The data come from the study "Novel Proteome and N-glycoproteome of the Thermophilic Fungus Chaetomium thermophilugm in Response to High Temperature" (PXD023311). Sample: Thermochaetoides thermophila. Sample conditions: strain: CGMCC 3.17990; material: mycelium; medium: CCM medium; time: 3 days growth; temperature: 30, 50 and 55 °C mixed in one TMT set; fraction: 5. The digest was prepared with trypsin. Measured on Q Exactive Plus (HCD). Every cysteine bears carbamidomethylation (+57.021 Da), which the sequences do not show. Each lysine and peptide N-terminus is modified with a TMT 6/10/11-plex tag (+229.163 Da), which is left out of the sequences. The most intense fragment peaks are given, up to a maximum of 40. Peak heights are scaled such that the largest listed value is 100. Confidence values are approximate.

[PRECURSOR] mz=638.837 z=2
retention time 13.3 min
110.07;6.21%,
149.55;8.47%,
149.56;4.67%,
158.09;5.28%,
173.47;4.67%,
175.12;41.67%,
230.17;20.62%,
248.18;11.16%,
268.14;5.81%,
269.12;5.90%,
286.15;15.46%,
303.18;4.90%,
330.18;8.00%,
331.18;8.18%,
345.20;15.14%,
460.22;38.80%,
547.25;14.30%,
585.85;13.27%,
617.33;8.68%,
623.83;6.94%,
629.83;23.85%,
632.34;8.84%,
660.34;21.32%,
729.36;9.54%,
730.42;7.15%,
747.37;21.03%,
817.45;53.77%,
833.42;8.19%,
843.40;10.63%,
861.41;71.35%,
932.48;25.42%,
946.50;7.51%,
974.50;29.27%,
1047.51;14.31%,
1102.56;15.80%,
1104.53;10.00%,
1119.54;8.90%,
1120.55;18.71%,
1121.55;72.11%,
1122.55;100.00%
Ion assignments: b6 at 861.41; y7 at 817.45; y1 at 175.12; b2 at 460.22; b7 at 974.50; y8 at 932.48; precursor-H2O^2 at 629.83; b4 at 660.34; b5 at 747.37; whole tag at 230.17; b8 at 1102.56; y2-NH3 at 286.15; b1 at 345.20; b3 at 547.25; b6-H2O at 843.40; b5-H2O at 729.36; a4 at 632.34; y5 at 617.33; a6 at 833.42; a7 at 946.50; y6 at 730.42; y1-NH3 at 158.09; y2 at 303.18
Top hit: DDSLSNIQR
Conf.: 99%
Calculated mass: 1275.6622 Da; Backbone bonds with an ion: 8 of 8; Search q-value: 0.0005; From protein: Reverse transcriptase domain-containing protein (CTHT_0008870, G0S062); Position in protein: 68-76; Residues whose order the peaks leave open: none